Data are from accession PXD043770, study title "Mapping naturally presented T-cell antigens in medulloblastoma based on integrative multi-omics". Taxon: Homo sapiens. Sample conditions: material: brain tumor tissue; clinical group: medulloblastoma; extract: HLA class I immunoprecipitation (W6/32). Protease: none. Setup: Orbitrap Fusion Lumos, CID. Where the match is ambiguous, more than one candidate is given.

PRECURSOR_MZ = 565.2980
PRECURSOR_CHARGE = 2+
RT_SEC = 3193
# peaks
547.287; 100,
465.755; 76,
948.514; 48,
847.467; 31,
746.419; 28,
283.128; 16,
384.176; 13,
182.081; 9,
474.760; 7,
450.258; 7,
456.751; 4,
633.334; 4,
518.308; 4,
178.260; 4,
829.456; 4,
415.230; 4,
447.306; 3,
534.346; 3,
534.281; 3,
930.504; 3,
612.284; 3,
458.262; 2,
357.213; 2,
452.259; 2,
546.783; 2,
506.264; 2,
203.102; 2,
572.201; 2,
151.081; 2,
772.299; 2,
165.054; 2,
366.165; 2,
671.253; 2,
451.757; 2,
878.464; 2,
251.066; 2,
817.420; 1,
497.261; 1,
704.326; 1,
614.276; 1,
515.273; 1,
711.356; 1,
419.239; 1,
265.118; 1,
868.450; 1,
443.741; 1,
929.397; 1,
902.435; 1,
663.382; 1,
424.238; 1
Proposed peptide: RVYVDITTY
Reliability: 99%
Alternative assignments: -
Molecular formula: C52H80N12O16
Calculated mass: 1128.5815 Da
Mass error: -0.1 ppm
Backbone bonds with an ion: 6 of 8
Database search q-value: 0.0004
From protein: GPI-anchor transamidase component PIGT (PIGT, Q969N2)
Species: Homo sapiens
Observed mass: 1128.581 Da
Order not shown by the fragments: R1-Y3
Peak assignments: y1+ at 182.081 | int TT at 203.102 | y2-H2O+ at 265.118 | y2+ at 283.128 | y3-H2O+ at 366.165 | y3+ at 384.176 | b7-H2O++ at 415.230 | b3+ at 419.239 | b7++ at 424.238 | b8-H2O++ at 465.755 | b8++ at 474.760 | y4+ at 497.261 | b4+ at 518.308 | y5+ at 612.284 | b5+ at 633.334 | y6+ at 711.356 | b6+ at 746.419 | b7-H2O+ at 829.456 | b7+ at 847.467 | b8-H2O+ at 930.504 | b8+ at 948.514